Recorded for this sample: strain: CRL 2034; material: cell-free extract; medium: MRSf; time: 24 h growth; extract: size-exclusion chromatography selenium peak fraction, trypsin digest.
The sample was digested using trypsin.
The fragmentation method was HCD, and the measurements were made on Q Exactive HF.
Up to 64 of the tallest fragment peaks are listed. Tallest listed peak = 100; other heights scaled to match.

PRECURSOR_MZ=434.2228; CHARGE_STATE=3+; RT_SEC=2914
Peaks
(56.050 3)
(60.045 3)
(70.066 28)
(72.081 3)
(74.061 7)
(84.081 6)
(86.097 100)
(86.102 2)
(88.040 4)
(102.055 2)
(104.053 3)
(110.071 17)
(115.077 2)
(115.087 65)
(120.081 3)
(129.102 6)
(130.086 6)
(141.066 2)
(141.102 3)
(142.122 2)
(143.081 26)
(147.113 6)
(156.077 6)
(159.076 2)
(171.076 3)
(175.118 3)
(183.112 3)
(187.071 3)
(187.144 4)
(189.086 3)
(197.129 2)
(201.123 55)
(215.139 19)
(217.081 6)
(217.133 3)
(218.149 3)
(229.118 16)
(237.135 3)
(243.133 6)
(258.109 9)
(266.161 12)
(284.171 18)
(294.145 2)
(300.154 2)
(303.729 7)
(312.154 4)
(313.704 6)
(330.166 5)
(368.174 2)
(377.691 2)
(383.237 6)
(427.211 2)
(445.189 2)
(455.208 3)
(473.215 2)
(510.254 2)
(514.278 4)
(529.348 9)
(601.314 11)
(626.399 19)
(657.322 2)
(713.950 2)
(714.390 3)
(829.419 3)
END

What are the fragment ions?
147.113  y1 +K
74.061  y1^2
284.171  y2 +H
383.237  y3 +V
514.278  y4 +M
601.314  y5 +S
714.390  y6 +L
829.419  y7 +D
143.081  b2 +AA
258.109  b3 +D
129.102  y1-H2O
130.086  y1-NH3
266.161  y2-H2O
115.087  a2
159.076  int AD-CO
183.112  int LS-H2O
187.071  int AD
187.144  int LT-CO
189.086  int TD-CO
197.129  int LT-H2O
201.123  int LS
215.139  int LT
217.081  int TD
229.118  int DL
237.135  int VH
300.154  int ADL
312.154  int DLT-H2O
330.166  int DLT
368.174  int MVH
445.189  int DLTD
455.208  int SMVH
60.045  S immonium
72.081  V immonium
84.081  K-NH3 immonium
86.097  L/I immonium
88.040  D immonium
104.053  M immonium
110.071  H immonium

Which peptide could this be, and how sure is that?
AADLTDLSMVHK (prob. 99%)

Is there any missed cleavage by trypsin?
No missed cleavages.